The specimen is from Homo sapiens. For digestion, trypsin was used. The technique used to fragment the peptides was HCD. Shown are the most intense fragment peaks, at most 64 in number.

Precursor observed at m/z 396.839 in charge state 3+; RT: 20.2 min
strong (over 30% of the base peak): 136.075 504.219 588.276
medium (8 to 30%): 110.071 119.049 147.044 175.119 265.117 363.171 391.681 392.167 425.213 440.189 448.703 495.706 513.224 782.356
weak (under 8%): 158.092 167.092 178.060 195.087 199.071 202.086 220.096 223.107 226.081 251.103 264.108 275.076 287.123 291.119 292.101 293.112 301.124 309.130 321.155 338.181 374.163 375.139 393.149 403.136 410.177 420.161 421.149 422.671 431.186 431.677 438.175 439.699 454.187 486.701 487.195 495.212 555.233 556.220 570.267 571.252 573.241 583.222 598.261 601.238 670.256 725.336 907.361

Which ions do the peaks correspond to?
* 175.12 = y1+ +R
* 338.18 = y2+ +Y
* 425.21 = y3+ +S
* 588.28 = y4+ +Y
* 725.34 = y5+ +H
* 363.17 = y5++
* 782.36 = y6+ +G
* 391.68 = y6++
* 448.70 = y7++ +N
* 513.22 = y8++ +E
* 293.11 = b2+ +YE
* 601.24 = b5+ +NGH
* 301.12 = b5++
* 158.09 = y1-NH3+
* 321.16 = y2-NH3+
* 570.27 = y4-H2O+
* 571.25 = y4-NH3+
* 439.70 = y7-H2O++
* 440.19 = y7-NH3++
* 504.22 = y8-H2O++
* 583.22 = b5-H2O+
* 265.12 = a2+
* 573.24 = a5+
* 167.09 = int. GH-CO
* 195.09 = int. GH
* 223.11 = int. YS-CO
* 251.10 = int. YS
* 309.13 = int. NGH
* 438.18 = int. ENGH
* 110.07 = H immonium
* 136.08 = Y immonium

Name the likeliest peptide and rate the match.
1. YENGHYSYR (very strong)

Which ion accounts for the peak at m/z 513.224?
m/z 513.224 is y8++: the last 8 residues (ENGHYSYR), charge 2+.

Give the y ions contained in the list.
y1, y2, y3, y4, y5, y6, y7 and y8.

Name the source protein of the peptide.
Transcriptional enhancer factor TEF-3 (TEAD4, Q15561), residues 352 to 360.

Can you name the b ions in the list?
b2 and b5.